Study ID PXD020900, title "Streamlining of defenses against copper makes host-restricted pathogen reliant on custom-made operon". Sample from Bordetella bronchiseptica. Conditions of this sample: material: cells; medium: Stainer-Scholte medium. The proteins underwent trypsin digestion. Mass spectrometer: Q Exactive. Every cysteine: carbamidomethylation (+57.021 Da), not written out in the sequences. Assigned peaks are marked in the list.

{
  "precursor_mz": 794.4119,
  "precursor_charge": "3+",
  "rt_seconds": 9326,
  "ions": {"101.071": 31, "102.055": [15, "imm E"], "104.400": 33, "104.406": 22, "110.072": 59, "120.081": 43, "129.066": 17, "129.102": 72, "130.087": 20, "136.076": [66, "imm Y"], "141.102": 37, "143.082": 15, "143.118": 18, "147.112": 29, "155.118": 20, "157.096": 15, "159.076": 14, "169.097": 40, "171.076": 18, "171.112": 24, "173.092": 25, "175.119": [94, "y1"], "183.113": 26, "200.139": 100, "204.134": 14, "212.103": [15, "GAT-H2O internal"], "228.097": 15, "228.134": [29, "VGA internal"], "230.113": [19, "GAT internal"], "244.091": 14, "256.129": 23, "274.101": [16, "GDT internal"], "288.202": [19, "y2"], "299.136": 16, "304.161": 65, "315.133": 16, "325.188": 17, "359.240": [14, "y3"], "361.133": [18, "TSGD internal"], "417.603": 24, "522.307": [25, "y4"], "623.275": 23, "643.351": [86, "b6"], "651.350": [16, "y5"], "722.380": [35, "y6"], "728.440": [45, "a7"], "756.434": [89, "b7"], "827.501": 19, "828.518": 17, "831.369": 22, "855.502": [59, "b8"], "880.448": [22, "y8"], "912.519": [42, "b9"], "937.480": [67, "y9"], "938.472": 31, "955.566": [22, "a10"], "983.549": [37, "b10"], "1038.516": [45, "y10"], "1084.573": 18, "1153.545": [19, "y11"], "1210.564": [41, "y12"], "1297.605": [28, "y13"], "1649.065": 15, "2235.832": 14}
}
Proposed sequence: RGTTLNIVGATSGDTGSAAEYALR - 90%
Calculated monoisotopic mass: 2380.1983 Da; Bond coverage: 17 of 23; Precursor neutral mass: 2380.214 Da